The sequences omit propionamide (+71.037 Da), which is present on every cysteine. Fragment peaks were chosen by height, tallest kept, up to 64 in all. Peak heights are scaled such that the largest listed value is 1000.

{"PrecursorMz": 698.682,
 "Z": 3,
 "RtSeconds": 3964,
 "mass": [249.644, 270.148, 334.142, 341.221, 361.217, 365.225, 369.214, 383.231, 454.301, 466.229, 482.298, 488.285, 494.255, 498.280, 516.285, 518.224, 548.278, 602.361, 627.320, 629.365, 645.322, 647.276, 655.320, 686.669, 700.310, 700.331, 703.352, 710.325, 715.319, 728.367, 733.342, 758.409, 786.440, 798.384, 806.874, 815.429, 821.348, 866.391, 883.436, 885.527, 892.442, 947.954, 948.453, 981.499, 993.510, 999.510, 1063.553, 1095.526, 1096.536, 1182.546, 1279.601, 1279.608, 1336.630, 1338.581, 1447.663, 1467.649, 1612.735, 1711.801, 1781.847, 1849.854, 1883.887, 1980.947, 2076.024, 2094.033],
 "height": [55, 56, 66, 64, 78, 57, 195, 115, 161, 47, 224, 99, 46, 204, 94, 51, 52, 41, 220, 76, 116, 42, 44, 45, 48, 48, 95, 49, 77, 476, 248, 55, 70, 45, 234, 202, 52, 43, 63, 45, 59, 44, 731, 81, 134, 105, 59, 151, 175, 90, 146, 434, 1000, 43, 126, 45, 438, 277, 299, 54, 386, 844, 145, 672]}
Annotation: 361.22 y3; 498.28 y4; 249.64 y4++; 627.32 y5; 728.37 y6; 948.45 y8; 1095.53 y9; 1182.55 y10; 1279.61 y11; 1336.63 y12; 733.34 y13++; 1612.74 y14; 806.87 y14++; 1711.80 y15; 1883.89 y17; 1980.95 y18; 383.23 b4; 482.30 b5; 629.37 b6; 758.41 b7; 815.43 b8; 999.51 b10; 1447.66 y13-H2O; 365.23 b4-H2O; 981.50 b10-H2O; 454.30 a5; 2094.03 prec; 334.14 internal FEG; 369.21 internal PTAV; 516.29 internal PTAVF; 645.32 internal PTAVFE; 1096.54 y9 M+1
Matches:
#1 LPTAVFEGPSFGYTEHSVR | 99%
PTMs: none
Elemental formula: C96H140N24O29
Monoisotopic mass: 2093.0218 Da
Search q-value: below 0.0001
Protein match: Dystrobrevin beta (DTNB, O60941)
Protein's organism: Homo sapiens
Precursor neutral mass: 2093.024 Da
Stretches of unproven order: T3-A4, G12-Y13, S17-R19

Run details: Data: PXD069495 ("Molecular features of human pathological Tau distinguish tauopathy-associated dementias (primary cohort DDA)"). The sample was prepared from Homo sapiens. Sample conditions: material: cerebral cortex; clinical group: chronic traumatic encephalopathy; extract: sarkosyl-insoluble fraction. Enzymatic digestion was performed using trypsin. MS/MS acquired on timsTOF Pro.